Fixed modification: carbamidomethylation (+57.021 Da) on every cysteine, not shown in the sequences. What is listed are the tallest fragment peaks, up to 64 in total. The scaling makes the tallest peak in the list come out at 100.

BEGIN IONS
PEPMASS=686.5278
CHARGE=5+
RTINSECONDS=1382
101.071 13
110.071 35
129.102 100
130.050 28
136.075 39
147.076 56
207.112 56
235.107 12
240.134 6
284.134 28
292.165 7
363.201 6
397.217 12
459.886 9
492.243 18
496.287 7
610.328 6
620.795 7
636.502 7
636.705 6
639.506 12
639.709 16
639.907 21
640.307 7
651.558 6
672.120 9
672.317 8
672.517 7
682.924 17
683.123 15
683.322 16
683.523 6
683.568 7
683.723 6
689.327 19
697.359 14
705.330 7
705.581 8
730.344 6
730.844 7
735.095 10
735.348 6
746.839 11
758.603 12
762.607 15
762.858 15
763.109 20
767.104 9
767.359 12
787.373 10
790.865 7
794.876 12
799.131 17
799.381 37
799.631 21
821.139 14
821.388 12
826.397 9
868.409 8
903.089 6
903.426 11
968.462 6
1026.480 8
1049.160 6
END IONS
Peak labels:
imm(Q) 101.071
imm(H) 110.071
y1-NH3 130.050
imm(Y) 136.075
y1 147.076
a2 207.112
b2 235.107
y4-NH3²⁺ 240.134
y2 284.134
internal YK 292.165
b3 363.201
y3 397.217
y12³⁺ 459.886
b4 492.243
y4 496.287
y5 610.328
y11²⁺ 620.795
y27⁵⁺ 639.506
y27⁵⁺ iso1 639.709
y27⁵⁺ iso2 639.907
y28⁵⁺ 672.120
y28⁵⁺ iso1 672.317
y28⁵⁺ iso2 672.517
parent-NH3⁵⁺ 682.924
parent-NH3⁵⁺ iso1 683.123
parent-NH3⁵⁺ iso2 683.322
parent-NH3⁵⁺ iso3 683.523
y12²⁺ 689.327
y6 697.359
y13²⁺ 746.839
b13²⁺ 790.865
y7 826.397
y23³⁺ 903.089
y23³⁺ iso1 903.426
b16²⁺ 968.462
Best hit: AYKETQETQERDTLNKDHGNDKESNVLHQ isolated at M+1
ID confidence: strong
Could also be: -
Modifications: none | Matched intensity: 58% | Protein match: Translation initiation factor IF-3, mitochondrial (MTIF3, Q9H2K0) | Protein positions: 250-278 | Precursor neutral mass: 3427.603 Da (M+1 peak) | Order not shown by the fragments: T5-Q6, E7-T13, L14-K16, G19-K22

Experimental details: The sample was prepared from Homo sapiens. Conditions of this sample: method: strong cation exchange fractionation; extract: strong cation exchange peptide fraction; fraction: SCX fraction X. Precursor fragmentation: HCD.